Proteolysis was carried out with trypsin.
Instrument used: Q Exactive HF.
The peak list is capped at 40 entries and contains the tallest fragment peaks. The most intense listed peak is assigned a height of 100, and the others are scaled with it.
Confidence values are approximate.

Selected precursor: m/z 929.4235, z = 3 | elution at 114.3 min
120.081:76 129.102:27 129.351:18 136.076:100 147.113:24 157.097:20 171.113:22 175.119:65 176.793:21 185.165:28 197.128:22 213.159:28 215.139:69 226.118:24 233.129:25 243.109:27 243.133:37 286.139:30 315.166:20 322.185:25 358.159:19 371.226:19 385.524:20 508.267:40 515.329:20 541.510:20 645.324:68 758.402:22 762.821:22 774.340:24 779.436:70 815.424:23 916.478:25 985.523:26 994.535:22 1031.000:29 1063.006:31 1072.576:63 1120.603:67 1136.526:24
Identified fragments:
y1 +R 175.119
y2 +F 322.185
y3 +W 508.267
y4 +H 645.324
y5 +L 758.402
y7 +QV 985.523
y8 +S 1072.576
b2 +LE 243.133
b3 +D 358.159
a2 215.139
internal AV 171.113
internal VL-CO 185.165
internal VL 213.159
internal VSQ 315.166
immonium F 120.081
immonium Y 136.076
Plausible peptides:
#1 LEDTGM[Oxidation]GEQM[Oxidation]QEYAVSQVLHWFR, 90%
Explained intensity: 52%
Backbone bonds with an ion: 9 of 22
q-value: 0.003
Observed mass: 2785.249 Da